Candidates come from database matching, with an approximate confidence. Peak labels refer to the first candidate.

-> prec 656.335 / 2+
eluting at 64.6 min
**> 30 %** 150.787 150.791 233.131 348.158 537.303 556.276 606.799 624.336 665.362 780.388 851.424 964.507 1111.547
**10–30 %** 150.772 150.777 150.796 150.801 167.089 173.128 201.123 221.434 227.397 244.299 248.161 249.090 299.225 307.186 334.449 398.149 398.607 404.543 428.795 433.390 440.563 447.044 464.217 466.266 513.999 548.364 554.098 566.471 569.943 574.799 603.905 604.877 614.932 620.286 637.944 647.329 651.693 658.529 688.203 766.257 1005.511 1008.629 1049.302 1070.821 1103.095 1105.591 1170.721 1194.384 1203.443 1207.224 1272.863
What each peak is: 248.161 (y2 +TK) | 466.266 (y4 +AF) | 537.303 (y5 +A) | 665.362 (y7 +GA) | 780.388 (y8 +D) | 851.424 (y9 +A) | 964.507 (y10 +L) | 1111.547 (y11 +M(+15.99)) | 556.276 (y11^2+) | 606.799 (y12^2+ +T) | 201.123 (b2 +VT) | 348.158 (b3 +M(+15.99)) | 574.799 (y12-64^2+) | 173.128 (a2) | 624.336 (p-64^2+) | 647.329 (p-18^2+)
First choice: VTM(+15.99)LADGAAAFTK
Confidence in the match: confident, 99%
Chemical formula: C57H94N14O19S
Share of listed intensity explained: 38%
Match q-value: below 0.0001
Source protein: Glutaredoxin-dependent peroxiredoxin (CHLRE_10g449550v5, A8HZQ4)
Stretches of unproven order: G7-A8, A10-F11, T12-K13

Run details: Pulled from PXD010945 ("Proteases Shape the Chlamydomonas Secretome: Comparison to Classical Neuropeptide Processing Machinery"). The sample originates from Chlamydomonas reinhardtii. Sample conditions: material: soluble secretome of mating gametes; extract: SDS-PAGE gel slice, tryptic digest. Protease: trypsin. Data acquired on Orbitrap Fusion.